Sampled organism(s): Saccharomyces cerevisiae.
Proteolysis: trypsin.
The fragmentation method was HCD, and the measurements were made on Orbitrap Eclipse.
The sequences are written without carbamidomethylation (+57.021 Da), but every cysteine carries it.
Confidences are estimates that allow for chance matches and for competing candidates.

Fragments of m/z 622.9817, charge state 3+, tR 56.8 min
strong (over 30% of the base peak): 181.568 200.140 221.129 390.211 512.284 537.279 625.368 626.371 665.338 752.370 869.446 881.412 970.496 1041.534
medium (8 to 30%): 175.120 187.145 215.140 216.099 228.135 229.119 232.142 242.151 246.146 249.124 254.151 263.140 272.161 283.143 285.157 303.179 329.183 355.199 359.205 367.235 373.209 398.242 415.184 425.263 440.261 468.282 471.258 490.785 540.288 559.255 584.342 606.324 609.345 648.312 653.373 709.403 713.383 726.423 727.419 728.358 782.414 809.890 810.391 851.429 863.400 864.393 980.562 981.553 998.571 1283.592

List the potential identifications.
- AASAK[+42.0106]IESSVESQFSAGR (confidence 0.98)

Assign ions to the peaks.
y5 537.279
y7 752.370
y8 881.412
y4 390.211
b9-18 869.446
y6 665.338
b5 471.258
y1 175.120
b16-17^2 13C 810.391
b6 584.342
int(SAK[+42.0106]) 329.183
b16-17^2 809.890
y3 303.179
y8-18 863.400
y8-17 864.393
y6-17 648.312
b4-18 283.143
b7 713.383
int(SAG) 216.099
y2 232.142
y12 1283.592

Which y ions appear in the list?
y1, y2, y3, y4, y5, y6, y7, y8 and y12.

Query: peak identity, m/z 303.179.
The ion at m/z 303.179 is y3, corresponding to the last 3 residues (AGR), charge 1+.

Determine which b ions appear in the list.
b5, b6 and b7.

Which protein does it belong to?
Small ribosomal subunit protein eS8A (RPS8A, P0CX39), residues 147 to 164.